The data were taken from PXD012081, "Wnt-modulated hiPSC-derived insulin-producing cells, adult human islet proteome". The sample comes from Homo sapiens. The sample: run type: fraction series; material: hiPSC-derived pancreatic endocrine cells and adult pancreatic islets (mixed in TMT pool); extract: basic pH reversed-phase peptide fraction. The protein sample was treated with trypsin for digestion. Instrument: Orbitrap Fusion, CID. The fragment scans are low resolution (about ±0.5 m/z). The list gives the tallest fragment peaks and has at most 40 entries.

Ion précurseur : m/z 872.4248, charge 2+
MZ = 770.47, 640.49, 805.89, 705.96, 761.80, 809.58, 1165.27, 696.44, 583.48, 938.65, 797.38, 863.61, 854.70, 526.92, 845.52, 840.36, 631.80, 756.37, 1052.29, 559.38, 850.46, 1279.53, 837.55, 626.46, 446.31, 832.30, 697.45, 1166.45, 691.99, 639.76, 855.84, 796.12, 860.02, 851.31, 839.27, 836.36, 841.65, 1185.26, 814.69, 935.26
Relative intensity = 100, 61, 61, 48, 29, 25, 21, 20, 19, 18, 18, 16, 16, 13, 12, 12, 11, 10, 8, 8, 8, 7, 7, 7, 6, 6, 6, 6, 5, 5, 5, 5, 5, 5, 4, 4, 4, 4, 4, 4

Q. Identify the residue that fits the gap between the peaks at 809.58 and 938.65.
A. Subtraction gives 129.07, which matches the residue mass of glutamate (E) (129.04).

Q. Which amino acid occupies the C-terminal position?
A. D = aspartate.

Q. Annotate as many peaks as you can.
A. y8 at 935.26, b2 at 446.31, b3 at 559.38, b4 at 696.44, b5 at 809.58, b6 at 938.65, b7++ at 526.92, b8++ at 583.48, b9 at 1279.53, b9++ at 640.49, b10++ at 705.96, b11++ at 770.47, b12++ at 805.89, p-H2O++ at 863.61, b4 isotope at 697.45

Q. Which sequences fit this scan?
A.
- [TMT6plex]-SELHIENLNMEAD (prob. 99%)

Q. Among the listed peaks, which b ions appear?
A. b2, b3, b4, b5, b6, b7, b8, b9, b10, b11 and b12.

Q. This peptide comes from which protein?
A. Basigin (BSG, P35613), residues 283 to 295.